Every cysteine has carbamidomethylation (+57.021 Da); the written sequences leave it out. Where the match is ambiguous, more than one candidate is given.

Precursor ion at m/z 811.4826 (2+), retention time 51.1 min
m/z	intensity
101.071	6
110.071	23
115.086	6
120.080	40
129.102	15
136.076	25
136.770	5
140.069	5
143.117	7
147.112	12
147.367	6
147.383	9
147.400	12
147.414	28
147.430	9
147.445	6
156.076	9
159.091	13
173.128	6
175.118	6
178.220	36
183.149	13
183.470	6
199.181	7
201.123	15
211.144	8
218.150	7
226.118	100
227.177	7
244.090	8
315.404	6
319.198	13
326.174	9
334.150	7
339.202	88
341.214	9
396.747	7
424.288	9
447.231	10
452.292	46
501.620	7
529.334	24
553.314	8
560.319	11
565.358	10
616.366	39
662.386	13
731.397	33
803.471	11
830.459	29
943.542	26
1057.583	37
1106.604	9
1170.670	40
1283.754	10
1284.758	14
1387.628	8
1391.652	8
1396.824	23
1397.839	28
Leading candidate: PQLLLNLVDSPITAK
ID confidence: confident, 99%
Mods: none; Chemical formula: C74H128N18O22; Mass error: +3.4 ppm; Explained intensity: 64%; Bond coverage: 12 of 14; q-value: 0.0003; Observed mass: 1620.951 Da; Termini: one end was not made by the enzyme; Order taken from the database: P1-Q2, P11-I12
Interpreted peaks:
101.071	6	Imm-Q
110.071	23	none
115.086	6	none
120.080	40	none
129.102	15	y1-H2O
136.076	25	none
136.770	5	none
140.069	5	none
143.117	7	none
147.112	12	y1
147.367	6	none
147.383	9	none
147.400	12	none
147.414	28	none
147.430	9	none
147.445	6	none
156.076	9	none
159.091	13	none
173.128	6	none
175.118	6	none
178.220	36	none
183.149	13	internal PI-CO
183.470	6	none
199.181	7	internal LL-CO
201.123	15	y2-NH3
211.144	8	internal PI
218.150	7	y2
226.118	100	b2
227.177	7	internal LL
244.090	8	none
315.404	6	none
319.198	13	y3
326.174	9	none
334.150	7	none
339.202	88	b3
341.214	9	internal LLN
396.747	7	none
424.288	9	a4
447.231	10	none
452.292	46	b4
501.620	7	none
529.334	24	y5
553.314	8	none
560.319	11	none
565.358	10	none
616.366	39	y6
662.386	13	b6-NH3
731.397	33	y7
803.471	11	none
830.459	29	y8
943.542	26	y9
1057.583	37	y10
1106.604	9	none
1170.670	40	y11
1283.754	10	y12
1284.758	14	y12+i
1387.628	8	none
1391.652	8	none
1396.824	23	y13
1397.839	28	y13+i

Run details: The sample: run type: standard; material: synthetic tryptic peptide pool. The mass spectrometer used was Orbitrap Fusion ETD, with HCD as the fragmentation method. Sample: chemically synthesised peptides.